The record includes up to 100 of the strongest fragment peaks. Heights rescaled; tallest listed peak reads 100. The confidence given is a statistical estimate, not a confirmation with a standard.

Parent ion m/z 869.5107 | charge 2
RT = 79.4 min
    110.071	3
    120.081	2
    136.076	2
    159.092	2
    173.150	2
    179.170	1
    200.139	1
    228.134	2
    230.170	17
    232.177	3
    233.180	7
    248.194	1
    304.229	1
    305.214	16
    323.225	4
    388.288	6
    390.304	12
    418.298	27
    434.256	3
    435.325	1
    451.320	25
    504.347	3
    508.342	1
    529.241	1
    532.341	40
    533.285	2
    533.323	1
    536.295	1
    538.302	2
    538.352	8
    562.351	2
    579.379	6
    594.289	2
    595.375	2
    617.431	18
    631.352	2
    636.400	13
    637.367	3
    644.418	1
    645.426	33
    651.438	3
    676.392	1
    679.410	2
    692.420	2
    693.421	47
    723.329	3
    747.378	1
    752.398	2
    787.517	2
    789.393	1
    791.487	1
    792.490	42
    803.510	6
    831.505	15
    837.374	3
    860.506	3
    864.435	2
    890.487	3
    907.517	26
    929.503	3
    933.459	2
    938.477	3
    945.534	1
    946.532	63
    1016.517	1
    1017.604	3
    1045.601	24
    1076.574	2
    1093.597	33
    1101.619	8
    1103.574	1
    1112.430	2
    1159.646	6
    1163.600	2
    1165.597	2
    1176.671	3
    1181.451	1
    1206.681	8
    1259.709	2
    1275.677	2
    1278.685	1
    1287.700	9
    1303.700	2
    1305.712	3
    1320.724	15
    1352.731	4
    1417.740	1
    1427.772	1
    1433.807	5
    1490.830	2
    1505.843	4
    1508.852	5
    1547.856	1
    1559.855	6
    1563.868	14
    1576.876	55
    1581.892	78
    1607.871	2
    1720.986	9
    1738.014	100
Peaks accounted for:
y1	451.32
y2	579.38
y3	636.40
y4	693.42
y5	792.49
y6	907.52
y7	1093.60
y8	1206.68
y9	1320.72
b1	418.30
b2	532.34
b3	645.43
b4	831.51
b5	946.53
b6	1045.60
b8	1159.65
b9	1287.70
y2-NH3	562.35
y4-NH3	676.39
y6-NH3	890.49
y7-NH3	1076.57
y7-H2O(2+)	538.30
y9-NH3	1303.70
b5-NH3	929.50
a1	390.30
a2	504.35
a3	617.43
a4	803.51
a6	1017.60
a9	1259.71
precursor-H2O(2+)	860.51
precursor	1738.01
int(NI-CO)	200.14
int(NI)	228.13
int(NIWD)	529.24
W immonium	159.09
whole tag	305.21
Peptide call: [+304.2071]-LNIWDVGGQK[+304.2071] [confident]
Modifications: a TMTpro tag on the N-terminus and a TMTpro tag on K10
Chemical formula: C67[13C]14H130N16[15N]4O21
Calculated monoisotopic mass: 1737.0070 Da
Precursor error: -0.1 ppm
Share of listed intensity explained: 66%
Bonds covered: 9 of 9
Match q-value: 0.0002
Protein's organism: Rattus norvegicus
Neutral mass: 1737.007 Da

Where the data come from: The sample was prepared from Rattus norvegicus. Sample details: material: hippocampus; time: young adult (8 weeks old at start); tmt mix: ethanol gavage and water gavage rats; fraction: 16. Protease for the digest: trypsin. Acquisition instrument: Q Exactive HF.